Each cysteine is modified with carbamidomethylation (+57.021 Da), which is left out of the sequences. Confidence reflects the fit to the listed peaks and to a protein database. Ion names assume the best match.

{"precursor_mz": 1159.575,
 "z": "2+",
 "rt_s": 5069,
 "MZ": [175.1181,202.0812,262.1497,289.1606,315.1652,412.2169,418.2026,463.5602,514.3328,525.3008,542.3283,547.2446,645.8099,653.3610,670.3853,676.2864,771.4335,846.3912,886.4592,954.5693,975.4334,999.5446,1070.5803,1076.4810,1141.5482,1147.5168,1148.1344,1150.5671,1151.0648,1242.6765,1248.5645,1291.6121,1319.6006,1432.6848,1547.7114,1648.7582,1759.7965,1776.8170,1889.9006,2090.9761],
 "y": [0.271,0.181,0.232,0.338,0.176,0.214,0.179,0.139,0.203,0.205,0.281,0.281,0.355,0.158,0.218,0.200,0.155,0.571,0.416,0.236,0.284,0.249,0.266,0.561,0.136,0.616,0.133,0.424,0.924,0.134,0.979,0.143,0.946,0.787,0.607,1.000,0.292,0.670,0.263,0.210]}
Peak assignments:
175.1181	y1
202.0812	SN internal
289.1606	y2
315.1652	SNL internal
412.2169	b4-NH3
418.2026	y3
514.3328	a5
525.3008	b5-NH3
542.3283	b5
547.2446	y4
653.3610	b6-NH3
670.3853	b6
676.2864	y5
771.4335	b7
846.3912	y7
886.4592	b8
975.4334	y8
999.5446	b9
1070.5803	b10
1076.4810	y9
1147.5168	y10
1150.5671	parent-H2O 2+
1151.0648	parent-NH3 2+
1248.5645	y11
1319.6006	y12
1432.6848	y13
1547.7114	y14
1648.7582	y15
1759.7965	y16-NH3
1776.8170	y16
1889.9006	y17
2090.9761	y19
Rank 1: KVSNLQTDLATATEGLEEENR
ID confidence: 99%
Not ruled out: none
Elemental formula: C95H160N28O39
Monoisotopic mass: 2317.1397 Da
Matched intensity: 90%
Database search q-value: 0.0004
Protein match: Non-muscle myosin II heavy chain (Q8SWQ7)
Precursor neutral mass: 2317.135 Da

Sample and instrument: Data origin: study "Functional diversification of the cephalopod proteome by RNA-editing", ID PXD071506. Species listed for the study: Homo sapiens and Doryteuthis pealeii. The peptides come from proteins digested with trypsin. Tandem mass spectra were obtained on Orbitrap Exploris 480 by means of HCD fragmentation.